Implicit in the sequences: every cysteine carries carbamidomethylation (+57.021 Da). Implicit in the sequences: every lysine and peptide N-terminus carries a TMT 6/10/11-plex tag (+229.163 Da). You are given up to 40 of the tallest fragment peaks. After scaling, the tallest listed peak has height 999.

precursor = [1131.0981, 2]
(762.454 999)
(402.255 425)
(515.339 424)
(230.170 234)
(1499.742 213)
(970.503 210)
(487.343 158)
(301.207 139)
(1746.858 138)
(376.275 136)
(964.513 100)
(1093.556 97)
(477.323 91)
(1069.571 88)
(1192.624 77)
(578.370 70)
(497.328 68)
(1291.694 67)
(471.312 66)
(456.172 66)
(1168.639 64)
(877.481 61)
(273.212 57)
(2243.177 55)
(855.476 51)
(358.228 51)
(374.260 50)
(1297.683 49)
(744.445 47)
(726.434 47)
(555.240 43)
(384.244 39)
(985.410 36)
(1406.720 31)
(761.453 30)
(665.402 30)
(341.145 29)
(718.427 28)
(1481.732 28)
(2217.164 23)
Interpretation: ATLPNEDVVESDPSTTK, 99%
Mods: only the fixed ones
Chemical formula: C91[13C]8H163N21[15N]2O36
Precursor error: -1.0 ppm
Intensity explained: 94%
Bond coverage: 15 of 16
Source protein: Small ribosomal subunit protein bS1 (rpsA, Q99U14)
Protein positions: 349-365
Fragment ions:
230.17: cleaved tag
273.21: a1
301.21: b1
341.15: internal-PNE
374.26: a2
376.28: y1
384.24: b2-H2O
402.26: b2
456.17: internal-PNED
477.32: y2
487.34: a3
497.33: b3-H2O
515.34: b3
555.24: internal-PNEDV
578.37: y3
665.40: y4
726.43: b5
744.45: y5-H2O
762.45: y5
855.48: b6
877.48: y6
964.51: y7
970.50: b7
1069.57: b8
1093.56: y8
1168.64: b9
1192.62: y9
1291.69: y10
1297.68: b10
1406.72: y11
1481.73: b12-H2O
1499.74: b12
1746.86: y14

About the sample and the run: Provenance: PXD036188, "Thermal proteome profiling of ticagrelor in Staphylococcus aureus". The specimen is from Staphylococcus aureus. Cleavage enzyme: trypsin. The measurements were made on Q Exactive.